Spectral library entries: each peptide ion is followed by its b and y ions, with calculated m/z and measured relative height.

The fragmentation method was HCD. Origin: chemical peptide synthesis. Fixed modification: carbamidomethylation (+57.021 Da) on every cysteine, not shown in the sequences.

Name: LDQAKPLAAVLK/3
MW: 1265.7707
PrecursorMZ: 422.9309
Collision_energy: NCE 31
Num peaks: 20
147.113 495 y1
229.118 279 b2
260.197 380 y2
356.242 182 y7^2
357.177 96 b3
359.265 82 y3
383.727 45 b7^2
420.289 62 y8^2
428.214 48 b4
430.302 129 y4
501.340 244 y5
519.837 107 y10^2
556.309 40 b5
577.351 999 y11^2
614.424 96 y6
653.362 40 b6
711.476 908 y7
839.571 128 y8
908.520 48 b9
910.608 89 y9

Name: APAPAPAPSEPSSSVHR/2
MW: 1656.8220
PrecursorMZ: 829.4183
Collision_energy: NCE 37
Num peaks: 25
169.097 936 b2
175.119 129 y1
240.134 428 b3
312.178 37 y2
337.187 457 b4
408.224 197 b5
498.278 28 y4
505.277 25 b6
541.765 640 y10^2
576.314 22 b7
577.283 71 y11^2
585.310 28 y5
625.810 163 y12^2
661.328 57 y13^2
672.342 31 y6
709.855 60 y14^2
769.395 921 y7
898.438 95 y8
985.470 190 y9
1082.522 999 y10
1153.560 204 y11
1250.612 990 y12
1321.650 185 y13
1418.702 246 y14
1489.739 171 y15

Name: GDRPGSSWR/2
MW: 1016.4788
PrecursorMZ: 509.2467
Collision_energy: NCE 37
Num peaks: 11
173.056 67 b2
175.119 999 y1
329.151 245 b7^2
329.157 245 b3
345.172 200 y6^2
423.222 360 y7^2
570.263 61 b6
592.284 142 y5
657.295 126 b7
689.337 739 y6
843.374 85 b8

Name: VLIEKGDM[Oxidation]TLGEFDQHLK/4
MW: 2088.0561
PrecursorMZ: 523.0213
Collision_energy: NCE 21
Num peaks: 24
147.113 110 y1
213.160 190 b2
260.197 68 y2
263.161 42 y4^2
320.674 31 y5^2
394.208 205 y6^2
397.256 47 y3
487.241 84 y8^2
502.260 29 b9^2
525.314 47 y4
543.783 40 y9^2
545.600 45 y14^3
588.614 90 y15^3
610.629 57 b16^3
626.308 999 y16^3
640.341 169 y5
648.324 66 b17^3
651.834 56 b12^2
664.003 245 y17^3
753.848 59 y13^2
787.410 90 y6
817.896 37 y14^2
882.417 47 y15^2
973.474 112 y8

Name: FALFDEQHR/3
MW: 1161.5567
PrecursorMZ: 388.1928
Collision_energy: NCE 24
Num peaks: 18
156.593 9 y2^2
175.119 130 y1
219.113 332 b2
220.622 9 y3^2
285.143 47 y4^2
312.178 147 y2
332.197 38 b3
342.657 168 y5^2
416.191 999 y6^2
440.236 164 y3
472.733 869 y7^2
479.265 5 b4
508.251 488 y8^2
569.279 278 y4
594.292 8 b5
684.306 839 y5
831.374 592 y6
944.458 8 y7

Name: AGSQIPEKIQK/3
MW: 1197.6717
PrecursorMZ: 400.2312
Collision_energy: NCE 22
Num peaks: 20
129.066 202 b2
147.113 43 y1
194.631 1 y3^2
216.098 201 b3
258.679 9 y4^2
275.171 16 y2
323.200 2 y5^2
344.156 31 b4
371.727 206 y6^2
428.269 98 y7^2
457.241 15 b5
462.761 4 b9^2
492.298 53 y8^2
516.350 23 y4
535.814 507 y9^2
564.325 999 y10^2
645.393 13 y5
742.446 322 y6
855.530 39 y7
924.515 5 b9

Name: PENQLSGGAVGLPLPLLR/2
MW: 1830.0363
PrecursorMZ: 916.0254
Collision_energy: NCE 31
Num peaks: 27
175.119 170 y1
227.103 179 b2
288.203 60 y2
341.146 266 b3
401.287 28 y3
469.204 503 b4
498.340 505 y4
582.288 305 b5
611.424 23 y5
669.320 105 b6
708.477 844 y6
726.342 32 b7
783.363 28 b8
821.561 102 y7
854.400 102 b9
878.582 683 y8
953.469 126 b10
977.651 307 y9
1010.490 55 b11
1048.688 105 y10
1123.574 111 b12
1162.731 523 y12
1249.763 999 y13
1333.711 58 b14
1362.847 304 y14
1490.905 67 y15
1604.948 62 y16

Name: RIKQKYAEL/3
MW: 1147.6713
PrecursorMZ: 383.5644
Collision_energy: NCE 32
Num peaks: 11
132.102 999 y1
263.677 71 b4^2
270.192 308 b2
327.724 255 b5^2
398.287 411 b3
409.256 270 b6^2
444.774 490 b7^2
509.296 481 b8^2
526.346 321 b4
654.441 352 b5
817.504 80 b6